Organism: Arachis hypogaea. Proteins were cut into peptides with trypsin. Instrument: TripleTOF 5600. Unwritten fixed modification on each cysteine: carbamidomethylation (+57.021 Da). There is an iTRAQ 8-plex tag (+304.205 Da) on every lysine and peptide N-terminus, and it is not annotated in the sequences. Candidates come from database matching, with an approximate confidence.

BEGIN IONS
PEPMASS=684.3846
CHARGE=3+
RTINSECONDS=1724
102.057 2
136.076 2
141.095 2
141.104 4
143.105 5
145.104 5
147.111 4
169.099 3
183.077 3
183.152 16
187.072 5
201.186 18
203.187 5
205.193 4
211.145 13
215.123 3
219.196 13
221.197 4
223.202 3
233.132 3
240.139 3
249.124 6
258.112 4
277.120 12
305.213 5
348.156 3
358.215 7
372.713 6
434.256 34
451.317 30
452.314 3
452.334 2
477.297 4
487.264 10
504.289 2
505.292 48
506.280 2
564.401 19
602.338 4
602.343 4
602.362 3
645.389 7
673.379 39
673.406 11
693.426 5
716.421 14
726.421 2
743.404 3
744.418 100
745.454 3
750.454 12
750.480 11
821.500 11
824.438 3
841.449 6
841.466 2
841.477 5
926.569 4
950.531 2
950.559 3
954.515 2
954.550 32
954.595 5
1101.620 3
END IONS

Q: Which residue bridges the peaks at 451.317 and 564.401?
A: The residue mass of leucine or isoleucine (L/I) is 113.084, which matches the gap of 113.084.

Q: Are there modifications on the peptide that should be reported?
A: No.

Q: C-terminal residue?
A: Lysine [K].

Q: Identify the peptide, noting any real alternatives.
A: EAPAAPLFEAGELK
Estimated confidence: very strong

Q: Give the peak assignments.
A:
int(GE)	187.072
int(PL)	211.145
int(FE-CO)	249.124
int(FE)	277.120
whole tag	305.213
int(FEA)	348.156
b1	434.256
y1	451.317
a2	477.297
b2	505.292
y2	564.401
b3	602.343
a4	645.389
b4	673.379
a5	716.421
b5	744.418
y5	821.500
b6	841.477
b7	954.550
b8	1101.620

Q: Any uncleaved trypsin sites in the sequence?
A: Zero missed sites.

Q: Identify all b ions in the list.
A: b1, b2, b3, b4, b5, b6, b7 and b8.